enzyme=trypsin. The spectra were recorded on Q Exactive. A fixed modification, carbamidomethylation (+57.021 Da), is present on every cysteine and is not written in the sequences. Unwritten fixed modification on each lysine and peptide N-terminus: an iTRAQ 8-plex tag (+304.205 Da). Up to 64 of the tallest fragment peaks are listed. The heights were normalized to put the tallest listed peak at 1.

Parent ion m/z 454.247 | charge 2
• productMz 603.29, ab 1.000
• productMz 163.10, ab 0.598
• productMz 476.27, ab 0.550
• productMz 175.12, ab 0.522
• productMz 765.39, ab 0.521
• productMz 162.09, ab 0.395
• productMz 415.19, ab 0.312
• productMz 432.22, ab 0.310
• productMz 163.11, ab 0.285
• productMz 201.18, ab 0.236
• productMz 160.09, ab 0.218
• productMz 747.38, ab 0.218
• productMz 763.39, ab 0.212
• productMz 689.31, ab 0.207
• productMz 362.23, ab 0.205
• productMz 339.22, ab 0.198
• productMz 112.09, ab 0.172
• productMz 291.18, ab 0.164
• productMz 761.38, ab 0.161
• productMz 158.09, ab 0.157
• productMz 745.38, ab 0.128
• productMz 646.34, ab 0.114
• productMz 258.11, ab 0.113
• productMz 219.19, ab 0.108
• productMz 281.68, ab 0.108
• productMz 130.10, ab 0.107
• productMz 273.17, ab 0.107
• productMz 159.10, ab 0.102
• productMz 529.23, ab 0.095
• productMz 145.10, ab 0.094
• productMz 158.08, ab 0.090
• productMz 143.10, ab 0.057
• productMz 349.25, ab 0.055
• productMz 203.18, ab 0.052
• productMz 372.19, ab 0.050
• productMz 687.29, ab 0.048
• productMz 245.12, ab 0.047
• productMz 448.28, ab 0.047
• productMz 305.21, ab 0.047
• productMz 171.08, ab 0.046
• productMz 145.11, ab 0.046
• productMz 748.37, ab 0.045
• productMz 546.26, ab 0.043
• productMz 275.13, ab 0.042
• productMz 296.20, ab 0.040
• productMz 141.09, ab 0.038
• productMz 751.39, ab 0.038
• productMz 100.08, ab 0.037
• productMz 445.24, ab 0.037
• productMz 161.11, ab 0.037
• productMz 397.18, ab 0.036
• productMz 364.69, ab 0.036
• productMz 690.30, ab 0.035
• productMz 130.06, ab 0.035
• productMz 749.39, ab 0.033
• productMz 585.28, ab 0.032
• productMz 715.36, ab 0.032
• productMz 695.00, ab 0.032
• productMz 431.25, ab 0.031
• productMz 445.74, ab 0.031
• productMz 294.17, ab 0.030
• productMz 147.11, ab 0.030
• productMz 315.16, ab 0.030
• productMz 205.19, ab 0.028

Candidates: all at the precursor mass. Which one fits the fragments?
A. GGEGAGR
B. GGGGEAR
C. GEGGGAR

GGGGEAR (B). Matched b and y ions stand at 4 for A, 6 for B and 3 for C.

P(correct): 0.85
Labelled peaks: [(112.09, "Imm-R-NH3"), (158.09, "y1-NH3"), (175.12, "y1"), (245.12, "y5^2"), (258.11, "internal-GEA"), (362.23, "b1"), (415.19, "y4-NH3"), (432.22, "y4"), (445.24, "parent-H2O^2"), (445.74, "parent-NH3^2"), (448.28, "a3"), (476.27, "b3"), (529.23, "y6-NH3"), (546.26, "y6"), (715.36, "b6-H2O")]